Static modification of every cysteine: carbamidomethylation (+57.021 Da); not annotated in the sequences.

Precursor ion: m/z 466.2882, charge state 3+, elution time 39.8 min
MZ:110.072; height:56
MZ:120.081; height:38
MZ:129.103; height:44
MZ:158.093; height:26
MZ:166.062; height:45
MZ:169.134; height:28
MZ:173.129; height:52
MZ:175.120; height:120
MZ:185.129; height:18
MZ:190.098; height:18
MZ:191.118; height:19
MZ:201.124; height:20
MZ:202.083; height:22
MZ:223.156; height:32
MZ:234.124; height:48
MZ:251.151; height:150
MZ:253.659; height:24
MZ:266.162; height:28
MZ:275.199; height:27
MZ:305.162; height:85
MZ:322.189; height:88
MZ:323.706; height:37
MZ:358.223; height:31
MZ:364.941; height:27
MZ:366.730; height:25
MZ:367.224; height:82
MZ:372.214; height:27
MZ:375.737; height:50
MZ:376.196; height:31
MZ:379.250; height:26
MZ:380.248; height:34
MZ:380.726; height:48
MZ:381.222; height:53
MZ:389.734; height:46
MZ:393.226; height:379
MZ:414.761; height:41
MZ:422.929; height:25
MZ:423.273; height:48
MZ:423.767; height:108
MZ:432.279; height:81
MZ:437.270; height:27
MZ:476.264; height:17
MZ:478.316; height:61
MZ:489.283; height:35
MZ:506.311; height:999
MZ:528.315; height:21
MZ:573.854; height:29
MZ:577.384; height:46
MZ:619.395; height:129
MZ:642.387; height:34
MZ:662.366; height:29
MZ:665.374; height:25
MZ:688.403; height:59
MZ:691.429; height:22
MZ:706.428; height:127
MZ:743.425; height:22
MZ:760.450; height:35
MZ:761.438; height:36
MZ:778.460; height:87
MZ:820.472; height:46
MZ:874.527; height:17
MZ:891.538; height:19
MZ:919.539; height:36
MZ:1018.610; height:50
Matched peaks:
y(4)	506.311
y(3)	393.226
b(2)	251.151
y(5)	619.395
y(6)	706.428
y(1)	175.120
y(2)	322.189
b(7)	778.460
y(2)-NH3	305.162
b(4)	478.316
immonium H	110.072
b(7)-NH3 2+	381.222
SI-CO internal	173.129
y(9)	1018.610
b(7)-H2O 2+	380.726
b(5)	577.384
y(7)	820.472
b(7) 2+	389.734
immonium F	120.081
y(8)	919.539
b(7)-NH3	761.438
b(7)-H2O	760.450
y(4)-NH3	489.283
y(11) 2+	642.387
a(2)	223.156
y(3)-NH3	376.196
y(10) 2+	573.854
HK internal	266.162
b(8)-H2O 2+	437.270
y(1)-NH3	158.093
b(3)	379.250
y(4) 2+	253.659
NS internal	202.083
b(6)	691.429
SI internal	201.124
b(8)	891.538
LA internal	185.129
b(8)-NH3	874.527
Peptide call: LHKVVNSILAFR [99%]
Mods: none; Chemical formula: C65H109N19O15; Calculated monoisotopic mass: 1395.8351 Da; Precursor error: +5.5 ppm; Bonds covered: 11 of 11; Order taken from the database: none

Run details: Sample organism: Homo sapiens. Protease used: trypsin. These are HCD spectra.